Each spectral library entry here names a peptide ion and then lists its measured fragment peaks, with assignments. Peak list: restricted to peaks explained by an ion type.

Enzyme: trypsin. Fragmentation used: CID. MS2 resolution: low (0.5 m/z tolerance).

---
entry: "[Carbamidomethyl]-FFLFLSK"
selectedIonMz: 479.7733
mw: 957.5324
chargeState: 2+
mass_to_charge: [177.04, 234.05, 324.11, 347.16, 352.12, 353.05, 465.14, 466.05, 494.21, 495.26, 607.35, 725.36, 754.41, 812.39]
abundance: [1675, 591, 6601, 754, 3010, 877, 2162, 609, 2844, 1155, 9999, 310, 1300, 204]
label: ["a1", "y2", "a2", "y3", "b2", "b2 iso1", "b3", "b3 iso1", "y4", "y4 iso1", "y5", "b5", "y6", "b6"]
Confidence in the match: 85%